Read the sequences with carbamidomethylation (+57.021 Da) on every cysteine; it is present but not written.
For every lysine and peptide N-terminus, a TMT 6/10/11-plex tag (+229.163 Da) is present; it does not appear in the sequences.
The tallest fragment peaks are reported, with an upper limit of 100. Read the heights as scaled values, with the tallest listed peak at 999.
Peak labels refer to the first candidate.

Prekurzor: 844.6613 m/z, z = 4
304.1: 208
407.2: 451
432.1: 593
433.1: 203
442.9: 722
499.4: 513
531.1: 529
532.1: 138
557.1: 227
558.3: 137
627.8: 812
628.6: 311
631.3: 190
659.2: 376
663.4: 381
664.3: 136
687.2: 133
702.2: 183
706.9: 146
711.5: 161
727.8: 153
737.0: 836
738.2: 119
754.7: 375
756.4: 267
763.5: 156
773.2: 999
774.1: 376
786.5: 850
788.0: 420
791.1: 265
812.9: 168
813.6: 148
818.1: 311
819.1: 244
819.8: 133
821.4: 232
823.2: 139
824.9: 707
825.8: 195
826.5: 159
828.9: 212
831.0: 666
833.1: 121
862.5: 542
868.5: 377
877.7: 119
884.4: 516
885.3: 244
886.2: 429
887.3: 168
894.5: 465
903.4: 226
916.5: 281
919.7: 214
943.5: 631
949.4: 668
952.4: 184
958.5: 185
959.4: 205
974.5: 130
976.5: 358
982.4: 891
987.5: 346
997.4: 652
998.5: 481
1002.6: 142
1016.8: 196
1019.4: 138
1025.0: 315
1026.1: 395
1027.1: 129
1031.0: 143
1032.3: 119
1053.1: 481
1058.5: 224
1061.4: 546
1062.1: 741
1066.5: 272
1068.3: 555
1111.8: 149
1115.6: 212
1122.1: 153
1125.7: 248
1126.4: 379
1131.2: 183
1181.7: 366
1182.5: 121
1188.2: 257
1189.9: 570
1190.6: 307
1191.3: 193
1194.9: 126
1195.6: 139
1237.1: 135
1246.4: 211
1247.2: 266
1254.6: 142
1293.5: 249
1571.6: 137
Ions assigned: {"y2 +ER": 304.1, "y3 +Q": 432.1, "y4 +V": 531.1, "y5 +Q": 659.2, "y6 +N": 773.2, "y7 +L": 886.2, "y8 +T": 987.5, "y16(2+)": 952.4, "y17(2+) +M[Oxidation]": 1026.1, "y18(2+) +A": 1061.4, "y19(2+) +E": 1126.4, "y20(2+) +Q": 1189.9, "y21(2+) +I": 1246.4, "b4": 557.1, "b6 +AQ": 756.4, "b8 +GA": 884.4, "b9 +I": 997.4, "b11 +QE": 1254.6, "b14(2+) +AM[Oxidation]V": 786.5, "b16(2+) +DT": 894.5, "b17(2+) +Q": 958.5, "b19(2+) +DT": 1066.5, "b20(2+) +E": 1131.2, "b21(2+) +Q": 1194.9, "y17-18(2+)": 1016.8, "b17-18(2+)": 949.4, "b20-18(2+)": 1122.1, "b14 or y13-17": 1571.6, "y3 isotope": 433.1, "y4 isotope": 532.1, "y6 isotope": 774.1, "b8 isotope": 885.3, "y7 isotope": 887.3, "b9 isotope": 998.5}
Putative IDs:
#1 AQGAAQGAIQEAM[Oxidation]VDTQDTEQTLNQVQER 0.99
PTMs: oxidation on M13 | Chemical formula: C134[13C]4H228N41[15N]O54S | Calculated mass: 3374.6211 Da | Share of listed intensity explained: 39% | Bond coverage: 20 of 28 | Observed mass: 3374.616 Da | Residues whose order the peaks leave open: A1-A4, A5-Q6, G7-A8, D15-T16, D18-T19, E28-R29

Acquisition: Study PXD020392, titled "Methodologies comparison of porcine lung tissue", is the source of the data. The sample was sourced from Sus scrofa domesticus. Lung proteins extracted by boiling in SDS/NP-40 lysis buffer, BCA and in-gel quantitation, TMT 11-plex labelling, peptide fractionation, Orbitrap LC-MS with MS2, SPS-MS3 or RTS-MS3 acquisition. The sample: material: lung tissue; tmt mix: control and hydrogen sulfide inhalation lung samples; fraction: fraction 4. Peptides were produced with trypsin as the protease. Instrument: Orbitrap Fusion Lumos, CID. Fragments were measured at unit resolution, so match them within 0.5 m/z.